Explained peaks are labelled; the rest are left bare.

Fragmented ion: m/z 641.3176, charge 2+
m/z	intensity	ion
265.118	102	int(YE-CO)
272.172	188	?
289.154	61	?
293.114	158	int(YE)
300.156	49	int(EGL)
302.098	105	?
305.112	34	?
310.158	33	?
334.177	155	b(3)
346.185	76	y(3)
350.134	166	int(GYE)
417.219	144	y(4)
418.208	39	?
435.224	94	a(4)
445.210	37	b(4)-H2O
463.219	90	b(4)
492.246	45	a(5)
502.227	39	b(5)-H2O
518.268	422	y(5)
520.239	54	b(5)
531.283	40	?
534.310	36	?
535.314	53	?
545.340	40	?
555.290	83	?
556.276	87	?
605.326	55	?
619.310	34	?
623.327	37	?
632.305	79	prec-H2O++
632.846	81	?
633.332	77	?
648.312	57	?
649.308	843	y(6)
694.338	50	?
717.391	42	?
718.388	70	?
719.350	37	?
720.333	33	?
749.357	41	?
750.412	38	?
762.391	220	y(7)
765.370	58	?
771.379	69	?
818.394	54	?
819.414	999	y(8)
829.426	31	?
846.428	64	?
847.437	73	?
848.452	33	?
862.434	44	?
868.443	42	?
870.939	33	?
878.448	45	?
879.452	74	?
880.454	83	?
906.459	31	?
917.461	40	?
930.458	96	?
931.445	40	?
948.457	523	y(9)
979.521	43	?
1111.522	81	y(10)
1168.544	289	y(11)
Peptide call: LGYEGLMTANGR, probability 99%
Elemental formula: C54H88N16O18S
Error: +1.8 ppm
Bond coverage: 9 of 11
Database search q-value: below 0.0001
From protein: Type 1 encapsulin shell protein EncA (encA, Q1D6H4)
Protein positions: 136-147
Taxon: Myxococcus xanthus
Observed mass: 1280.621 Da
Order not shown by the fragments: N10-R12

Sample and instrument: In terms of species, the sample is from Myxococcus xanthus. Sample conditions: material: cells; treatment: biotin 100 µM and cephalexin 35 µg/ml; time: 4 h; medium: 1% CTT liquid medium; extract: streptavidin enrichment of biotinylated proteins, on-bead tryptic digest. Proteolytic enzyme: trypsin. The measurements used Orbitrap Exploris 480 as the mass spectrometer and HCD for fragmentation.